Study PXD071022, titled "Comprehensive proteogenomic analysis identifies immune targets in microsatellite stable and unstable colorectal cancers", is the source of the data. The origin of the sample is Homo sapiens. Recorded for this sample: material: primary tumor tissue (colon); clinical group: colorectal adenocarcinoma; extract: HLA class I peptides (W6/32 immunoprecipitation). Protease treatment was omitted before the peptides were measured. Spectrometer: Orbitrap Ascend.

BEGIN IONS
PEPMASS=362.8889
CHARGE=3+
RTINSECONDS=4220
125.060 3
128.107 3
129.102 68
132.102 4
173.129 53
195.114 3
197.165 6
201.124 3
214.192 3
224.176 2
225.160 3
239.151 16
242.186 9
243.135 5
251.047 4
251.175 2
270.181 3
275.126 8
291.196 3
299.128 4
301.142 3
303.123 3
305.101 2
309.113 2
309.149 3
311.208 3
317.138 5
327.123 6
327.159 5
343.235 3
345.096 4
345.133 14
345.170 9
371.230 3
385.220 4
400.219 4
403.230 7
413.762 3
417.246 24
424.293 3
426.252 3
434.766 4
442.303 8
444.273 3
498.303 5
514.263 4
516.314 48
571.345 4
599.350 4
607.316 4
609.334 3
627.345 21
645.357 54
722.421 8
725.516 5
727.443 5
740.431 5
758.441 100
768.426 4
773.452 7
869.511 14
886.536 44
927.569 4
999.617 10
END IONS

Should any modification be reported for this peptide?
No modification to report.

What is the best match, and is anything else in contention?
SLKLEVREL 99%

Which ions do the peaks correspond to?
  758.441 y6
  645.357 y5
  173.129 a2
  516.314 y4
  886.536 y7
  417.246 y3
  627.345 y5-H2O
  869.511 y7-NH3
  999.617 y8
  242.186 int LK
  442.303 b4
  740.431 y6-H2O
  243.135 y2-H2O
  498.303 y4-H2O
  132.102 y1
  400.219 y3-NH3
  571.345 b5
  385.220 int EVR
  514.263 int EVRE
  434.766 y7-H2O++
  201.124 b2
  424.293 b4-H2O
  371.230 int KLE
  311.208 b3-H2O
  413.762 b7++
  214.192 int LK-CO

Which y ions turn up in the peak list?
y1, y3, y4, y5, y6, y7 and y8.

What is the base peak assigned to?
The annotation at m/z 758.441 is y6, which stands for the last 6 residues (LEVREL), charge 1+.